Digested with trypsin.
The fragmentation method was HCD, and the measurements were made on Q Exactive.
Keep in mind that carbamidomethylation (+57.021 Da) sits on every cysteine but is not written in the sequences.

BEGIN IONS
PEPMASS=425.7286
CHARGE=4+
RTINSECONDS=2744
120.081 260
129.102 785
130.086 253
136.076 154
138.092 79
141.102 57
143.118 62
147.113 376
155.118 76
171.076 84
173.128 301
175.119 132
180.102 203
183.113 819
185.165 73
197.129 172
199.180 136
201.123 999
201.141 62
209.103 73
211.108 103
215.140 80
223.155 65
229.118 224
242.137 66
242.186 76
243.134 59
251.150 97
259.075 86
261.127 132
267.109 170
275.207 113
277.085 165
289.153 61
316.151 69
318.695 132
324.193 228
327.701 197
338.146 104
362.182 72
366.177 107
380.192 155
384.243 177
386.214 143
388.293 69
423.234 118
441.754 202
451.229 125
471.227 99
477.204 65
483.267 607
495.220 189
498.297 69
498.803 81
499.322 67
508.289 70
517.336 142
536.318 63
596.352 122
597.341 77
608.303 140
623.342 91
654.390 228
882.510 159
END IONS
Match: EVLM(+15.99)ESIDIHELKK
Confidence in the match: 99%
Chemical formula: C74H126N18O25S
Monoisotopic mass: 1698.8862 Da
Mass error: -0.5 ppm
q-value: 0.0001
Order not shown by the fragments: E1-V2, L3-S6
Ion assignments: y1-H2O at 129.102 | y1-NH3 at 130.086 | y1 at 147.113 | a2 at 201.123 | b2-H2O at 211.108 | b2 at 229.118 | y2 at 275.207 | internal-SID at 316.151 | y5-H2O(2+) at 318.695 | b3-H2O at 324.193 | y5(2+) at 327.701 | internal-IHE-H2O at 362.182 | internal-DIH at 366.177 | internal-IHE at 380.192 | y6(2+) at 384.243 | y3 at 388.293 | y7(2+) at 441.754 | b4-H2O at 471.227 | internal-LM(+15.99)ES at 477.204 | internal-DIHE at 495.220 | y8(2+) at 498.297 | y8(2+)+i at 498.803 | y4-H2O at 499.322 | internal-HELK at 508.289 | y4 at 517.336 | y10-H2O(2+) at 597.341 | y5 at 654.390 | y7 at 882.510